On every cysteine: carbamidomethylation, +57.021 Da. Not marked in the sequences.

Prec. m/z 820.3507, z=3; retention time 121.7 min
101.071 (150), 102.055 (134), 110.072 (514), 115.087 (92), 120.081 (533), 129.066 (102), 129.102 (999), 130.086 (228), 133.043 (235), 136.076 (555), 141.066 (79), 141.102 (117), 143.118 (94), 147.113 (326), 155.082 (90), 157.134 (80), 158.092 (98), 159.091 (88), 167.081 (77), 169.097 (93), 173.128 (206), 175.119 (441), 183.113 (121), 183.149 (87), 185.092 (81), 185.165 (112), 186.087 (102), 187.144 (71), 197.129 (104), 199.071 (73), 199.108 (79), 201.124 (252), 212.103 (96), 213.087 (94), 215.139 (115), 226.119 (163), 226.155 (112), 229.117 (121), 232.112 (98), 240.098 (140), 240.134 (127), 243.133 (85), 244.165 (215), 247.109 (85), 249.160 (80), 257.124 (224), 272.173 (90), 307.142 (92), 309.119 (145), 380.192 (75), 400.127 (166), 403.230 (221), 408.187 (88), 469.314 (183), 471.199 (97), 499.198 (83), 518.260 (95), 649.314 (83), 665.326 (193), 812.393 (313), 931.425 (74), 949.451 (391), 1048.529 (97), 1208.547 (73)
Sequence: QGACVVTGSEDM(ox)CVHFFDVER
Estimated probability: 0.99
Molecular formula: C102H155N29O36S3 | Precursor error: -2.0 ppm | From protein: WD repeat-containing protein 13 (WDR13, Q9H1Z4) | Protein's organism: Homo sapiens | Observed mass: 2458.030 Da | Residues whose order the peaks leave open: Q1-G2, C4-M12, V19-E20
Assignments: 175.12: y(1), 403.23: y(3), 518.26: y(4), 665.33: y(5), 812.39: y(6), 949.45: y(7), 1048.53: y(8), 1208.55: y(9), 186.09: b(2), 257.12: b(3), 240.10: b(3)-NH3, 400.13: b(4)-NH3, 499.20: b(5)-NH3, 101.07: a(1), 158.09: a(2), 102.06: imm E, 110.07: imm H, 120.08: imm F, 133.04: imm C(cam)

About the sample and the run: Derived from Homo sapiens. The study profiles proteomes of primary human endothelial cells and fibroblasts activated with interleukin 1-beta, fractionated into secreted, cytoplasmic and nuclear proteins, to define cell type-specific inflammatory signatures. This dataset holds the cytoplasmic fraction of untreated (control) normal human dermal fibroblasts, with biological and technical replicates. Recorded for this sample: material: primary fibroblasts; treatment: untreated control; extract: cytoplasmic fraction; method: LC-MS/MS data-dependent, Q Exactive, label-free. The peptides result from digestion with trypsin. How were the ions fragmented? By HCD.